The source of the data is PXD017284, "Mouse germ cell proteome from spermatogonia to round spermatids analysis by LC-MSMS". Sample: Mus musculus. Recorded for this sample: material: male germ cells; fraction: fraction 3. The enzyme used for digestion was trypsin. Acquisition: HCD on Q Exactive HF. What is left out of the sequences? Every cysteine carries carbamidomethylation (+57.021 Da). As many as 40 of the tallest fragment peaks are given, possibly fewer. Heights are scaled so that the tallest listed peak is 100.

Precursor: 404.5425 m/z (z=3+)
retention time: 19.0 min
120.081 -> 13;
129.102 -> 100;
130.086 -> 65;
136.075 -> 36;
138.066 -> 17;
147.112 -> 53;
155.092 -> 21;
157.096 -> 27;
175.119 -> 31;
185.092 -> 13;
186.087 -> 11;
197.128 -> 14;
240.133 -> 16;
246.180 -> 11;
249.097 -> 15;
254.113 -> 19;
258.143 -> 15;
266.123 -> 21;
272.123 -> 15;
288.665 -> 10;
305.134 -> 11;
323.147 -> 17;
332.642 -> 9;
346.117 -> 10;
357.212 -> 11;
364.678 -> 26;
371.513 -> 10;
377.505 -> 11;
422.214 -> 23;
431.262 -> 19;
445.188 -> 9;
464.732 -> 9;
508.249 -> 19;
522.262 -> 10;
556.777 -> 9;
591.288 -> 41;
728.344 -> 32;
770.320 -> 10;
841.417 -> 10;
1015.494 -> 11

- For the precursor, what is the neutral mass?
  1210.606 Da, from (m/z − 1.00728) × 3.

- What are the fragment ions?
  129.10 -> y1-H2O | 130.09 -> y1-NH3 | 147.11 -> y1 | 197.13 -> b2 | 246.18 -> y2 | 254.11 -> internal PSS-H2O | 272.12 -> internal PSS | 346.12 -> internal CGQ | 357.21 -> y3-NH3 | 364.68 -> y6++ | 431.26 -> y4 | 464.73 -> y8++ | 508.25 -> y9++ | 522.26 -> internal PSSIH | 556.78 -> y10++ | 591.29 -> y5 | 728.34 -> y6 | 1015.49 -> y9

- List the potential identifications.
  VPSSIHCGQVK - almost certain, 99%

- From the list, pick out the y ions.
  y1, y2, y4, y5, y6, y8, y9 and y10.

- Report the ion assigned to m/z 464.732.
  At m/z 464.732: y8++, corresponding to the last 8 residues (SIHCGQVK), charge 2+.